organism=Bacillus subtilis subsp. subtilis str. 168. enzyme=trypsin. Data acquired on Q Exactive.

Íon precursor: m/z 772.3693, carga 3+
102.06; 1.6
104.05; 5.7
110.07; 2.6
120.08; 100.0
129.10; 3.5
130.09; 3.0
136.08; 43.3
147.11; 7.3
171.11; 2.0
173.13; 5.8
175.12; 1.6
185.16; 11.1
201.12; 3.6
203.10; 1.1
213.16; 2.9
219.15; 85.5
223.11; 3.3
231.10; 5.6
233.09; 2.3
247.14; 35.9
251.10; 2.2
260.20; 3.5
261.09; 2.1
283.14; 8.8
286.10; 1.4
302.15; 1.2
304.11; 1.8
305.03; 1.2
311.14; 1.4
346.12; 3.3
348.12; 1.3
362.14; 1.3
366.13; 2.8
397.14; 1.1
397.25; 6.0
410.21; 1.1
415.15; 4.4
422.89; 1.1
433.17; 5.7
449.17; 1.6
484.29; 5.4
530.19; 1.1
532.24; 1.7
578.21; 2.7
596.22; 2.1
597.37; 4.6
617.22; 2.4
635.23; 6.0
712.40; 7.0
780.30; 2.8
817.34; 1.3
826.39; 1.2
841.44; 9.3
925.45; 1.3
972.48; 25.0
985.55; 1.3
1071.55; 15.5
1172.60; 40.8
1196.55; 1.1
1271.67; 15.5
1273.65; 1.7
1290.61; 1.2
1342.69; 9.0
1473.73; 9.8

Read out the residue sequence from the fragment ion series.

Taking the precursor at m/z 772.3693 with its charge of 3+, we get a neutral mass of 2314.086 Da.

y ladder as read from the C-terminus, with water plus a proton (19.018) as the base:
y1 147.11: +128.09 = K
y2 260.20: +113.09 = L/I
y3 397.25: +137.05 = H
y4 484.29: +87.04 = S
y5 597.37: +113.08 = L/I
y6 712.40: +115.03 = D
y7 841.44: +129.04 = E
y8 972.48: +131.04 = M
y9 1071.55: +99.07 = V
y10 1172.60: +101.05 = T
y11 1271.67: +99.07 = V
y12 1342.69: +71.02 = A
y13 1473.73: +131.04 = M
Last y -> MH+ (whole peptide): 841.36 = a gap (residues unknown)

Here is the b series, read from the N-terminus and starting from a proton (1.007):
b2 247.14: +246.13 = a gap (could be F + V, in either order)
b3 410.21: +163.07 = Y

Across the two ladders, b 410.21 to the complement of y 1473.73: 432.16 = a gap (residues unknown)

What the steps support is (246.13 Da)Y(432.16 Da)MAVTVMEDLSHLK; they leave the rest open. L is written for L/I.

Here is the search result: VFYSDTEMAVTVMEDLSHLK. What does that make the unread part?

246.13 Da is VF, whose residues add up to 246.137.
432.16 Da is SDTE, whose residues add up to 432.149.
The peptide's calculated mass is 2314.086 Da.

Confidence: 99%
Identified fragments: 147.11 -> y1; 260.20 -> y2; 397.25 -> y3; 484.29 -> y4; 597.37 -> y5; 712.40 -> y6; 841.44 -> y7; 972.48 -> y8; 1071.55 -> y9; 1172.60 -> y10; 1271.67 -> y11; 1342.69 -> y12; 1473.73 -> y13; 247.14 -> b2; 410.21 -> b3; 129.10 -> y1-H2O; 130.09 -> y1-NH3; 219.15 -> a2; 171.11 -> internal AV; 173.13 -> internal VT-CO; 201.12 -> internal VT; 203.10 -> internal TE-CO; 223.11 -> internal YS-CO; 231.10 -> internal TE; 233.09 -> internal EM-CO; 251.10 -> internal YS; 261.09 -> internal EM; 283.14 -> internal FY-CO; 286.10 -> internal SDT-H2O; 302.15 -> internal MAV; 304.11 -> internal SDT; 311.14 -> internal FY; 346.12 -> internal DTE; 348.12 -> internal YSD-H2O; 362.14 -> internal TEM; 366.13 -> internal YSD; 102.06 -> E immonium; 104.05 -> M immonium; 110.07 -> H immonium; 120.08 -> F immonium; 136.08 -> Y immonium